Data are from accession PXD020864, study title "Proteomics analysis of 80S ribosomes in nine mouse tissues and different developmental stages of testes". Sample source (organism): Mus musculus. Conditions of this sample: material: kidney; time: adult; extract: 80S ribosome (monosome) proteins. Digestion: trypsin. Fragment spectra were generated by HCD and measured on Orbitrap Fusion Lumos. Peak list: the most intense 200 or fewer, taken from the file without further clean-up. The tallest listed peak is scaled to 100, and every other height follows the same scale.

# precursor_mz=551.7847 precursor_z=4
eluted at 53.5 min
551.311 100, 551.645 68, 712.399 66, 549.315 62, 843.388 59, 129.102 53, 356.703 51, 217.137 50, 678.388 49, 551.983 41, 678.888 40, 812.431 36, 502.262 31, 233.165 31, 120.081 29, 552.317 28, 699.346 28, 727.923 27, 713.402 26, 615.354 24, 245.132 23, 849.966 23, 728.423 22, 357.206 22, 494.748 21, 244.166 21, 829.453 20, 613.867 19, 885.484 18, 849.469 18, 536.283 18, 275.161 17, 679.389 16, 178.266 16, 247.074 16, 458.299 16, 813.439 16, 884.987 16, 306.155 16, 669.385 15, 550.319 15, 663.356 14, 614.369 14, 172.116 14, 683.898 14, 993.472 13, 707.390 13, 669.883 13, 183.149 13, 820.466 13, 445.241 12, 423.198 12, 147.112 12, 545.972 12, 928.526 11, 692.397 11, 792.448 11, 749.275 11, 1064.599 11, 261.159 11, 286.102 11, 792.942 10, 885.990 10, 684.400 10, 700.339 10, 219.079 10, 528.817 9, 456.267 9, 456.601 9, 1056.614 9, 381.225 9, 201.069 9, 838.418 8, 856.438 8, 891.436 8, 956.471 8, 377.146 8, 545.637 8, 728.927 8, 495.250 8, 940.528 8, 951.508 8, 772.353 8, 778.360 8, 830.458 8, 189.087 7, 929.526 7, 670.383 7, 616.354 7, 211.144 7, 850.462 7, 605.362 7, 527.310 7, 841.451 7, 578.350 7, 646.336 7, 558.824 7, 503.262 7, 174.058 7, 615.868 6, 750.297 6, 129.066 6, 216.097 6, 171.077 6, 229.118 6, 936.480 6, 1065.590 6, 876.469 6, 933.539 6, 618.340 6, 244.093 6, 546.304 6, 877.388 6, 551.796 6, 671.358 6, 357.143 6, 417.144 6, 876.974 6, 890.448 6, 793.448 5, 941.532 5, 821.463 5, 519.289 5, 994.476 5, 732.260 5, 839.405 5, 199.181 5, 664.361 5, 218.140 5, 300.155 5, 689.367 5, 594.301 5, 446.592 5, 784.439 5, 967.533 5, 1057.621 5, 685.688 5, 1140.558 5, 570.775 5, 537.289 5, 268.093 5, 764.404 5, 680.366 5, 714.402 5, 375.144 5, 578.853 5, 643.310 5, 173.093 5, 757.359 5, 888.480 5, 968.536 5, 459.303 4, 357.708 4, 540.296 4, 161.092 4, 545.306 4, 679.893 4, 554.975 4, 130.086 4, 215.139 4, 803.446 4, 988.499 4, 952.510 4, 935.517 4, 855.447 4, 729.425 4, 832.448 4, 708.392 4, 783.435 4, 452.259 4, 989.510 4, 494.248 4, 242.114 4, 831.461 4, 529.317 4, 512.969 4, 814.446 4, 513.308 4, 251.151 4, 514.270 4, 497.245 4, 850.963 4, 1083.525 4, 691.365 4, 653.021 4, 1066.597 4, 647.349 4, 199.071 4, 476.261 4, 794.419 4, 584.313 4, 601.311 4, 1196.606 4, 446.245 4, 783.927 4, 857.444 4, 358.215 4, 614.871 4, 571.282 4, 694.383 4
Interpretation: MLINQHTLLFGGDTNPAHPK
Probability correct: 0.98
Modified residues: none | Chemical formula: C98H154N28O28S | Precursor mass error: -5.0 ppm | Bond coverage: 13 of 19 | From protein: [Pyruvate dehydrogenase (acetyl-transferring)] kinase isozyme 3, mitochondrial (Pdk3, Q922H2) | Neutral mass: 2203.110 Da
Peak assignments: 549.32: y5, 129.10: y1-H2O, 217.14: a2, 120.08: Imm-F, 245.13: b2, 244.17: y2, 275.16: y5++, 550.32: y5 13C, 663.36: y6, 993.47: y10, 147.11: y1, 1064.60: b9, 381.23: y3, 838.42: b7, 951.51: b8, 646.34: y6-NH3, 994.48: y10 13C, 664.36: y6 13C, 218.14: a2 13C, 570.78: y11++, 764.40: y7, 130.09: y1-NH3, 952.51: b8 13C, 452.26: y4, 497.25: y10++, 476.26: b8++, 358.22: b3, 571.28: y11++ 13C
Another precursor seems to contribute: MDSTANEVEAVKVHSFPTLK (4+), giving 247.07: b2, 458.30: y4, 605.36: y5, 692.40: y6, 749.28: b7, 829.45: y7, 928.53: y8, 1056.61: y9